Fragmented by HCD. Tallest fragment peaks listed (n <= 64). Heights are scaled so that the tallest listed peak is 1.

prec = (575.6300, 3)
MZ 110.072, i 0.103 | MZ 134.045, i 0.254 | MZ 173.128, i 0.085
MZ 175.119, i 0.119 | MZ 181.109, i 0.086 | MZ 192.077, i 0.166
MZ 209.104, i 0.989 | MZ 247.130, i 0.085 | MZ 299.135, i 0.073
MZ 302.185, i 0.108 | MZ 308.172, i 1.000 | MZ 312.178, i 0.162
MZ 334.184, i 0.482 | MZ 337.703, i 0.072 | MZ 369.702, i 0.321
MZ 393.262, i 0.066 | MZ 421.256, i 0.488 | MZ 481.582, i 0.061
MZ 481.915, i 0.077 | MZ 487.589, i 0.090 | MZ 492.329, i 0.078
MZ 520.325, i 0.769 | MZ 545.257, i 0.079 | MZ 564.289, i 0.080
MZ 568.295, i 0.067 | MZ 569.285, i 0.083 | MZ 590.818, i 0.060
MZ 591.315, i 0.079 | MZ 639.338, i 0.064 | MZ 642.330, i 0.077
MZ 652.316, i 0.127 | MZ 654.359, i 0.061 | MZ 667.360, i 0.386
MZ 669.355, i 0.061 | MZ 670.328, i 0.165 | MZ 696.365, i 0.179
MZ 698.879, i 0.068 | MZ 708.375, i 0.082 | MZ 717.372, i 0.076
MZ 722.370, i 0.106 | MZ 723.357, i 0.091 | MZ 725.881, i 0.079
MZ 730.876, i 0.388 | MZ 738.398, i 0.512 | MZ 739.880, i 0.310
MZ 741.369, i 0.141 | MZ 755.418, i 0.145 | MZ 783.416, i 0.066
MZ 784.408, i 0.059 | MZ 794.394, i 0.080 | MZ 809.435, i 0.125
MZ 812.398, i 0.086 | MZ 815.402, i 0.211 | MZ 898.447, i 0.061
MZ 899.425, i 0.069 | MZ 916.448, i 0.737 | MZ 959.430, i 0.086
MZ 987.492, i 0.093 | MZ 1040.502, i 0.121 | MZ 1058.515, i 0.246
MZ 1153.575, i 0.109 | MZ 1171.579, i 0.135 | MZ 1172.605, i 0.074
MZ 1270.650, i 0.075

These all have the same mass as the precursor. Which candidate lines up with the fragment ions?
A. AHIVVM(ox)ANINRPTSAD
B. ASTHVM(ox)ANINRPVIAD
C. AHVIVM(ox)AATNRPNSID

Answer: C

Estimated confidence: 0.99
Ion assignments: 110.072 (Imm-H) | 134.045 (y1) | 181.109 (a2) | 209.104 (b2) | 247.130 (y2) | 299.135 (int(PNS)) | 308.172 (b3) | 334.184 (b6^2+) | 369.702 (b7^2+) | 393.262 (a4) | 421.256 (b4) | 492.329 (a5) | 520.325 (b5) | 545.257 (y5) | 590.818 (b11^2+) | 591.315 (b11^2+ iso1) | 639.338 (b12^2+) | 667.360 (b6) | 696.365 (b13^2+) | 730.876 (b14-18^2+) | 738.398 (b7) | 739.880 (b14^2+) | 809.435 (b8) | 815.402 (y7) | 898.447 (y8-18) | 899.425 (y8-17) | 916.448 (y8) | 987.492 (y9) | 1058.515 (y10)